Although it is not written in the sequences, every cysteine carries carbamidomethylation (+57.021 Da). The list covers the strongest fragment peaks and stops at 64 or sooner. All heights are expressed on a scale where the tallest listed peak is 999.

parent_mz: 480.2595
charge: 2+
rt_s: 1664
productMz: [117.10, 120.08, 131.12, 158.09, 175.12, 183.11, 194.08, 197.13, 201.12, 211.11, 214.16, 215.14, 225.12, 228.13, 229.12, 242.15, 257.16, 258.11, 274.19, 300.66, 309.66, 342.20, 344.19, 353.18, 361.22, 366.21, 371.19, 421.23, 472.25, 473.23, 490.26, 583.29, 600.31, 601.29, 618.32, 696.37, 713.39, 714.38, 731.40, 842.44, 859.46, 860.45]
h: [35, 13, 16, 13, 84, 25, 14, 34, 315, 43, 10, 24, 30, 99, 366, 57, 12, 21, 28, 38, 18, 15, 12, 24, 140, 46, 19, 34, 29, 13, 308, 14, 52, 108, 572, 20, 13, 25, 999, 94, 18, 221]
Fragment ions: y1 +R 175.12, y2 +V 274.19, y3 +S 361.22, y4 +E 490.26, y5 +Q 618.32, y5^2+ 309.66, y6 +I 731.40, y6^2+ 366.21, y7 +Q(deam) 860.45, b2 +VQ(deam) 229.12, b3 +I 342.20, y1-NH3 158.09, y2-NH3 257.16, y3-NH3 344.19, y4-H2O 472.25, y4-NH3 473.23, y5-H2O 600.31, y5-NH3 601.29, y5-H2O^2+ 300.66, y6-H2O 713.39, y6-NH3 714.38, y7-H2O 842.44, b2-H2O 211.11, a2 201.12, internal-IQ-CO 214.16, internal-IQ 242.15, internal-QE 258.11, internal-Q(deam)IQ 371.19
Assignment: VQ(deam)IQESVR (99%)
Modified residues: deamidation on Q2; Calculated mass: 958.5084 Da; Bonds covered: 7 of 7; Protein's organism: Homo sapiens; Observed mass: 958.504 Da; Order not shown by the fragments: none

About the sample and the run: Sample species: Homo sapiens. Protease: trypsin. Fragmentation technique: HCD.